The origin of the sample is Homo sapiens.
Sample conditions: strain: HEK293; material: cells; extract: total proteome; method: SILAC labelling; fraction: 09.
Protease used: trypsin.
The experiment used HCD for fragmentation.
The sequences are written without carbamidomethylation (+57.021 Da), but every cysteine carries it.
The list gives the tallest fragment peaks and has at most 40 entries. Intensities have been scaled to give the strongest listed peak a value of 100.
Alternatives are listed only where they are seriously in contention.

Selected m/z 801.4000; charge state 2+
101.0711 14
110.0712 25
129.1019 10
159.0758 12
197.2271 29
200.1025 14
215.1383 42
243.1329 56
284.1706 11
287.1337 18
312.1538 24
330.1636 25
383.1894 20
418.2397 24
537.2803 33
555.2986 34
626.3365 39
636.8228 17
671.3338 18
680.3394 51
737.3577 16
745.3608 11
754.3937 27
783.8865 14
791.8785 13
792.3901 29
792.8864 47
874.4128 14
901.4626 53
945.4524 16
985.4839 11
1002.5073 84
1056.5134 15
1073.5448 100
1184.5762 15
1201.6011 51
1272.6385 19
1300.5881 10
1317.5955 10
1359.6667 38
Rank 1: LESAQATFQAHRDK
Conf.: secure
Monoisotopic mass: 1600.7958 Da
Error: -6.4 ppm
Protein match: Arfaptin-2 (ARFIP2, P53365)
Protein's organism: Homo sapiens
Peak assignments:
- 418.2397: y(3)
- 555.2986: y(4)
- 626.3365: y(5)
- 754.3937: y(6)
- 901.4626: y(7)
- 1002.5073: y(8)
- 1073.5448: y(9)
- 537.2803: y(9)++
- 1201.6011: y(10)
- 1272.6385: y(11)
- 636.8228: y(11)++
- 1359.6667: y(12)
- 680.3394: y(12)++
- 243.1329: b(2)
- 330.1636: b(3)
- 1184.5762: b(11)
- 129.1019: y(1)-H2O
- 985.4839: y(8)-NH3
- 1056.5134: y(9)-NH3
- 671.3338: y(12)-H2O++
- 312.1538: b(3)-H2O
- 383.1894: b(4)-H2O
- 215.1383: a(2)
- 792.3901: parent-H2O++
- 792.8864: parent-NH3++
- 159.0758: internal SA
- 200.1025: internal AQ
- 287.1337: internal SAQ
- 101.0711: Imm-Q
- 110.0712: Imm-H